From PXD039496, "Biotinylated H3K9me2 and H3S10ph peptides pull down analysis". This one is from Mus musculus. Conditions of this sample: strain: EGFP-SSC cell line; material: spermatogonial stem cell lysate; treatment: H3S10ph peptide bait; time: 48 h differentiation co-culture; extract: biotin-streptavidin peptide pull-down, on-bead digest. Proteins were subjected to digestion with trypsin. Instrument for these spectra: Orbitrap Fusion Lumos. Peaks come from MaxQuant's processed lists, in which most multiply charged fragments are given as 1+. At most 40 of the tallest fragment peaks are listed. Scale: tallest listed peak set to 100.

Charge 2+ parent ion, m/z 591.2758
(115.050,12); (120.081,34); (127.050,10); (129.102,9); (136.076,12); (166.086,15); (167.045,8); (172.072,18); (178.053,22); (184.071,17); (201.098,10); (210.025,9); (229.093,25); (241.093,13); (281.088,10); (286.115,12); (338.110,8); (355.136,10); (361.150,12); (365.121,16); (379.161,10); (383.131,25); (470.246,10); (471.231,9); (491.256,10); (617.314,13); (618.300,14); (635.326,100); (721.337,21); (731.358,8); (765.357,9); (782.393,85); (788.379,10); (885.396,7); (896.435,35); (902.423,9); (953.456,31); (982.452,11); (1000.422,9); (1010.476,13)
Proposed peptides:
1. GGNFGGGGGNFGR(me2) | long shot
Assignments:
(115.050,12) [b2]; (120.081,34) [imm F]; (127.050,10) [unassigned]; (129.102,9) [unassigned]; (136.076,12) [unassigned]; (166.086,15) [unassigned]; (167.045,8) [unassigned]; (172.072,18) [internal-GGG]; (178.053,22) [unassigned]; (184.071,17) [unassigned]; (201.098,10) [a3]; (210.025,9) [unassigned]; (229.093,25) [b3]; (241.093,13) [unassigned]; (281.088,10) [unassigned]; (286.115,12) [internal-GGGN]; (338.110,8) [unassigned]; (355.136,10) [unassigned]; (361.150,12) [unassigned]; (365.121,16) [unassigned]; (379.161,10) [unassigned]; (383.131,25) [unassigned]; (470.246,10) [unassigned]; (471.231,9) [unassigned]; (491.256,10) [unassigned]; (617.314,13) [unassigned]; (618.300,14) [y6-NH3]; (635.326,100) [y6]; (721.337,21) [unassigned]; (731.358,8) [unassigned]; (765.357,9) [unassigned]; (782.393,85) [unassigned]; (788.379,10) [unassigned]; (885.396,7) [unassigned]; (896.435,35) [unassigned]; (902.423,9) [unassigned]; (953.456,31) [y10]; (982.452,11) [unassigned]; (1000.422,9) [unassigned]; (1010.476,13) [unassigned]